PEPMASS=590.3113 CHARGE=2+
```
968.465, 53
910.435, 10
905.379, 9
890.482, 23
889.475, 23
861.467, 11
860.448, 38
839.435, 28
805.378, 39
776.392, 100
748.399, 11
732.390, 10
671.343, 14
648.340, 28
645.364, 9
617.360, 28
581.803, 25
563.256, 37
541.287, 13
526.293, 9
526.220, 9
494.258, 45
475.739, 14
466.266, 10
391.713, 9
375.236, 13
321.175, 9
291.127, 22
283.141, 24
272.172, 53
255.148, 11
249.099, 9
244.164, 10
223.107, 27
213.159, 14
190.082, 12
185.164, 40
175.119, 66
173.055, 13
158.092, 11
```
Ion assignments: 175.119 y1, 375.236 y3, 617.360 y5, 732.390 y6, 860.448 y7, 563.256 b4, 805.378 b6, 158.092 y1-NH3, 581.803 precursor-NH3^2+
Assignment: YRQDLELSR
Conf.: 98%
Other possibilities: none found
PTMs: none
Chemical formula: C50H82N16O17
Calculated monoisotopic mass: 1178.6044 Da
Precursor mass error: +3.1 ppm
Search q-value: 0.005
From protein: Nucleotide exchange factor SIL1 (Sil1, Q6P6S4)
Neutral mass: 1178.608 Da
Order not shown by the fragments: Y1-R2, L5-E6, L7-S8

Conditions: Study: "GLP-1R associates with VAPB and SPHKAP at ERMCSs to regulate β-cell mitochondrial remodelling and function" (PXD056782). The sample was obtained from Rattus norvegicus. The protease here was trypsin. How were the spectra acquired? On Q Exactive, using HCD.